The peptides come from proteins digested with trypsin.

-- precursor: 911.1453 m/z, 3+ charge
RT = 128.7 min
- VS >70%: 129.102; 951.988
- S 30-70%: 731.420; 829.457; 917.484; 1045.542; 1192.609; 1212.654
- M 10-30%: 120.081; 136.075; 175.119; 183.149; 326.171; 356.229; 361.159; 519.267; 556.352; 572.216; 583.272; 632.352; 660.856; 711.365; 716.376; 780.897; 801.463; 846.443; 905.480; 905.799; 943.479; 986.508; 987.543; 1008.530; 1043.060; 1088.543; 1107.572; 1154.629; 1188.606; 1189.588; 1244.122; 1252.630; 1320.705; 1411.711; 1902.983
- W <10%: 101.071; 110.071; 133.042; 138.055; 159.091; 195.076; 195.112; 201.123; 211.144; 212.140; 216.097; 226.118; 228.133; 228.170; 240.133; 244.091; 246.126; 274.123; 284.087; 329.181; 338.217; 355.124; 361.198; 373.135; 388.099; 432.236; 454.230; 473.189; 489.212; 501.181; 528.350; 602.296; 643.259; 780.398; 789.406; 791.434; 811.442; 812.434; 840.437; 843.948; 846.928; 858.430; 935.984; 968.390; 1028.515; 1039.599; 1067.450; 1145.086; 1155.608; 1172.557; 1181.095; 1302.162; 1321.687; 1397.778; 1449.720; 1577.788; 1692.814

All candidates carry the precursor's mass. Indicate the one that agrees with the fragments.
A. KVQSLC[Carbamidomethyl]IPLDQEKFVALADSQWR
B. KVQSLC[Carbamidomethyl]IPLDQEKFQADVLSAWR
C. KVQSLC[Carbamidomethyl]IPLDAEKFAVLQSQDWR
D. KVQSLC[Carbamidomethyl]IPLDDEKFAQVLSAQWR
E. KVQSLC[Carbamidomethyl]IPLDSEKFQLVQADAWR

Choice B, KVQSLC[Carbamidomethyl]IPLDQEKFQADVLSAWR. Ion matches (b and y): 28 for A, 33 for B, 21 for C, 24 for D and 22 for E.

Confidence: 0.99
Peak identities:
mz,ion
101.071,imm(Q)
120.081,imm(F)
133.042,imm(C(cam))
159.091,imm(W)
175.119,y1
201.123,internal SL
211.144,b2-NH3
216.097,internal QS
228.133,internal VQ
228.170,b2
244.091,internal DQ
246.126,internal LC[Carbamidomethyl]-CO
274.123,internal LC[Carbamidomethyl]
326.171,internal PLD
329.181,internal QSL
338.217,b3-H2O
356.229,b3
361.198,y2
432.236,y3
454.230,internal PLDQ
489.212,internal QSLC[Carbamidomethyl]
519.267,y4
528.350,a5
556.352,b5
583.272,internal PLDQE
632.352,y5
660.856,y11(2+)
711.365,internal PLDQEK
716.376,b6
731.420,y6
780.398,y13-H2O(2+)
780.897,y13-NH3(2+)
789.406,y13(2+)
801.463,a7
811.442,b7-H2O
812.434,b7-NH3
829.457,b7
843.948,b14(2+)
846.443,y7
846.928,y14(2+)
905.480,parent-NH3(3+)
917.484,y8
951.988,y16(2+)
1008.530,y17(2+)
1028.515,y9-NH3
1039.599,b9
1045.542,y9
1088.543,y18(2+)
1145.086,y19(2+)
1154.629,b10
1188.606,y20(2+)
1192.609,y10
1244.122,y21-NH3(2+)
1252.630,y21(2+)
1302.162,y22(2+)
1320.705,y11
1411.711,b12
1577.788,y13
1692.814,y14
1902.983,y16
Further peaks fit a co-eluting peptide: EGDAFELTC[Carbamidomethyl]EAIGKPQPVMVTWVR [z=3] - b4 373.135, y8 987.543, y10 1212.654, y12 1397.778